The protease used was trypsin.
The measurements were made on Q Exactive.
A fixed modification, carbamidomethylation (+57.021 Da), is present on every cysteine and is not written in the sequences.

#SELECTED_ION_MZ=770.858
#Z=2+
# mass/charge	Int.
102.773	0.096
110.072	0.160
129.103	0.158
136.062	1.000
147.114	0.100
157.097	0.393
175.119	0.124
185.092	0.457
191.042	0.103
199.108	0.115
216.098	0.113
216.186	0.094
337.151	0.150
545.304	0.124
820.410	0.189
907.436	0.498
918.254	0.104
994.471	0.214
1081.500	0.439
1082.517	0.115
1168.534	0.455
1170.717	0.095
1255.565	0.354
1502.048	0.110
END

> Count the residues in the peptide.
Residues: 16.

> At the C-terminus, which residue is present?
R, arginine.

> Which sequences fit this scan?
SPTSSSSSSTSPATTR (0.99)

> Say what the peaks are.
907.436 -> y9, 185.092 -> b2, 1168.534 -> y12, 1081.500 -> y11, 157.097 -> a2, 1255.565 -> y13, 994.471 -> y10, 820.410 -> y8, 545.304 -> y5, 175.119 -> y1, 199.108 -> internal PT

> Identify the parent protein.
Uncharacterized protein (NCU11323, A7UWT3), residues 29 to 44.

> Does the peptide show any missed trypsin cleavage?
No missed sites.

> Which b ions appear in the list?
b2.